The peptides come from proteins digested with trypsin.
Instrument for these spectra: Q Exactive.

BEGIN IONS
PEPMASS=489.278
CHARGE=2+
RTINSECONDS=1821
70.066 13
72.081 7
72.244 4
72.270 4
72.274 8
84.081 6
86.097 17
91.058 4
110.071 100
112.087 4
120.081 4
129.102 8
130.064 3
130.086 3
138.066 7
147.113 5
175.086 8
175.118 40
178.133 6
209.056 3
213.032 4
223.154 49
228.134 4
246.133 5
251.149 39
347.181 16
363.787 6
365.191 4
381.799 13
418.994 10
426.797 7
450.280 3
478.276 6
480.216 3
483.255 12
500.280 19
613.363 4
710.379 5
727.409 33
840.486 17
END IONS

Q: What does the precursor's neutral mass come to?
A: Neutral mass: 976.541 Da; formula: (m/z − 1.00728) × 2.

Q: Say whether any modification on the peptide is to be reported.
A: None.

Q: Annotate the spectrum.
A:
mz,ion
70.066,Imm-P
86.097,Imm-L/I
110.071,Imm-H
112.087,Imm-R-NH3
175.118,y1
223.154,a2
228.134,internal LN
251.149,b2
347.181,b3-H2O
365.191,b3
450.280,a4
478.276,b4
483.255,y4-NH3
500.280,y4
613.363,y5
710.379,y6-NH3
727.409,y6
840.486,y7

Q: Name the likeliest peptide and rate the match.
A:
1. HLNIPIDR [very strong]

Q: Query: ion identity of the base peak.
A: m/z 110.071 is labelled Imm-H, which refers to the immonium ion of histidine.